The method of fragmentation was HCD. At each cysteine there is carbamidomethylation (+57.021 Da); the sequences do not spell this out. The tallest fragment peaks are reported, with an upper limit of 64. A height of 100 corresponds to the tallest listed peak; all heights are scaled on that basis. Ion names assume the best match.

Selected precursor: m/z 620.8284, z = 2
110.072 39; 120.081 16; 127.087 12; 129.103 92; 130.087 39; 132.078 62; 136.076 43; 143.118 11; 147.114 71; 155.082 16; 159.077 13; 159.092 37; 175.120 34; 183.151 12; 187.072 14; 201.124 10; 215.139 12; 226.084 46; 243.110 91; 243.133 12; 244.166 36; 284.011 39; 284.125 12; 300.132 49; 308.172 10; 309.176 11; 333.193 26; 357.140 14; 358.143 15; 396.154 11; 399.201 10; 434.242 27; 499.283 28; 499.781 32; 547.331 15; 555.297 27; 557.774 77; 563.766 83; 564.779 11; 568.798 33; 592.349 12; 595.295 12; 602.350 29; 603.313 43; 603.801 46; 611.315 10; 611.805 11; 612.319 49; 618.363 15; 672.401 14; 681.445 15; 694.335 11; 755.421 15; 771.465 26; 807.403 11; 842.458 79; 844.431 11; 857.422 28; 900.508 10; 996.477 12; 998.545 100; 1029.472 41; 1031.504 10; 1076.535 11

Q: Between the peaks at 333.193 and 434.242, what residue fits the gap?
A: It works out to 101.049, which fits threonine (T) (residue mass 101.048).

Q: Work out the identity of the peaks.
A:
ion	m/z
y1 +K	147.11
y2 +W	333.19
y3 +T	434.24
y4 +L	547.33
y5 +A	618.36
y6 +H	755.42
y7 +S	842.46
y9 +GV	998.55
y9 2+	499.78
b2 +NQ	243.11
b3 +G	300.13
b4 +V	399.20
b7 +SHA	694.34
y1-H2O	129.10
y1-NH3	130.09
y10-NH3 2+	555.30
b2-NH3	226.08
b10-H2O	1076.54
parent-NH3 2+	612.32
int(LT)	215.14
imm(H)	110.07
imm(W)	159.09

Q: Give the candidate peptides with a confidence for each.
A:
- NQGVSHALTWK - 0.99